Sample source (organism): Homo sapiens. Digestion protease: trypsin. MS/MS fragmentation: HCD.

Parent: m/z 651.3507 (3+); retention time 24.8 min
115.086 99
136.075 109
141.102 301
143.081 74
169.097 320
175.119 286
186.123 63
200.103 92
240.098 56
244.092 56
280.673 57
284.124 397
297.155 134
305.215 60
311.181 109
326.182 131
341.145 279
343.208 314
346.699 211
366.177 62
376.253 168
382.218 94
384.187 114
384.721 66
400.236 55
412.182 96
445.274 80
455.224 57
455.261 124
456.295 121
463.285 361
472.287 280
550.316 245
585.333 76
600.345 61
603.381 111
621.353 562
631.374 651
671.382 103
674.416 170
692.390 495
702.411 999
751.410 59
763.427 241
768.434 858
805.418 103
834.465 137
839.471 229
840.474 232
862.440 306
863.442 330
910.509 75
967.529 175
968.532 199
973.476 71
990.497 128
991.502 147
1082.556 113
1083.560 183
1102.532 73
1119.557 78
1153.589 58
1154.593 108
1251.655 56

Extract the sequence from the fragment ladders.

Precursor m/z = 651.3507, charge = 3+, neutral mass = 1951.030 Da.

y series (read from the C-terminus; start 19.018, water plus a proton):
y1 175.119: +156.101 = R
y 472.287: +297.168 = residues left unassigned
y 600.345: +128.058 = Q
y 671.382: +71.037 = A
y 768.434: +97.052 = P
y 839.471: +71.037 = A
y 910.509: +71.038 = A
y 967.529: +57.020 = G
y 1082.556: +115.027 = D
y 1153.589: +71.033 = A
Interval from the last y ion to the full peptide (MH+): 798.45 = residues left unassigned

b ions, from the N-terminus, starting at a proton (1.007):
b1 376.253: +375.246 = A with the terminal +304.21
b2 463.285: +87.032 = S
b4 631.374: +168.089 = a gap that could be A + P
b5 702.411: +71.037 = A

Between the cleavages of b 702.411 and y 1153.589, by the precursor mass: 97.04 = P

Combined: (tmtpro)-AS<168.089>APADGAAPAQ<297.168>R. These steps give only the mass of each gap.

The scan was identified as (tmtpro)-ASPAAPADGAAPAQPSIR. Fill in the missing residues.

The gap of 168.089 is PA, calculated 168.090.
The gap of 297.168 is PSI, calculated 297.169.
Total: 1951.045 Da calculated, 1951.030 Da from the precursor.

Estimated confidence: 90%
Fragment annotation: 702.41 b5; 768.43 y7; 631.37 b4; 284.12 int(PAD); 463.29 b2; 175.12 y1; 472.29 y4; 341.15 int(PADG); 840.47 y8 M+1; 839.47 y8; 968.53 y10 M+1; 967.53 y10; 674.42 a5; 376.25 b1; 297.16 int(PAQ); 455.26 y4-NH3; 384.19 int(AQPS); 1082.56 y11; 603.38 a4; 671.38 y6; 412.18 int(PADGA); 200.10 int(GAA); 445.27 b2-H2O; 910.51 y9; 384.72 y7 2+; 600.35 y5; 305.22 intact tag; 751.41 y7-NH3; 1153.59 y12; 244.09 int(ADG)